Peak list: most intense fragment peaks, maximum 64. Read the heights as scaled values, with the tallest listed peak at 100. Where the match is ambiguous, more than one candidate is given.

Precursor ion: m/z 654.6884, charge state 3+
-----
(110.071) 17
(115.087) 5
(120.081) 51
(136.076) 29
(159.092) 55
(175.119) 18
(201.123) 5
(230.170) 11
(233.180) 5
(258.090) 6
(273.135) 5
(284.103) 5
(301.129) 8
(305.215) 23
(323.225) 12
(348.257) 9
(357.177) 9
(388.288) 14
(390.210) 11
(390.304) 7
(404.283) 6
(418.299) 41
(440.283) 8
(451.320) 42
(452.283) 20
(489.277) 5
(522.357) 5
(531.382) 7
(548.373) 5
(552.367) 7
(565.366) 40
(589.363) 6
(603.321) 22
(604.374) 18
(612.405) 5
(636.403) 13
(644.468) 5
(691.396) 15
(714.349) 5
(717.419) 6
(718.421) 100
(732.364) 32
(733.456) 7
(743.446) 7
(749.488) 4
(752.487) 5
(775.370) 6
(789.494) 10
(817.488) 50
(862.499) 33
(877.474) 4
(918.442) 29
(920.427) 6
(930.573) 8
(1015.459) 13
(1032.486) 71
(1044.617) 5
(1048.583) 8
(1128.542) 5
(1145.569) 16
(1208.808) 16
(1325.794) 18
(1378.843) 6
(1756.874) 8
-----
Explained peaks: immonium W 159.092, y1 175.119, int. WN-CO 273.135, int. WN 301.129, whole tag 305.215, y3 390.210, a1 390.304, b1 418.299, y4 489.277, y5 603.321, b2 604.374, y6-H2O 714.349, b3 718.421, y6 732.364, a4 789.494, b4 817.488, y7 918.442, b5 930.573, y8-NH3 1015.459, y8 1032.486, b6 1044.617, y9-NH3 1128.542, y9 1145.569
Peptide: [+304.2071]-IWNVINWENVSQR
Posterior probability: 99%
Theoretical neutral mass: 1961.0444 Da | Cleavages seen: 11 of 12 | Protein's organism: Rattus norvegicus | Cleavage: one end was not made by the enzyme

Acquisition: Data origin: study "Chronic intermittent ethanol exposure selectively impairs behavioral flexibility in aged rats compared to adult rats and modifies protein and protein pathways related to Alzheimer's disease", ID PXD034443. The sample analysed here came from Rattus norvegicus. Sample details: material: hippocampus; time: young adult (8 weeks old at start); tmt mix: ethanol gavage and water gavage rats; fraction: 19. Proteins were proteolysed with trypsin. Instrument | Q Exactive HF.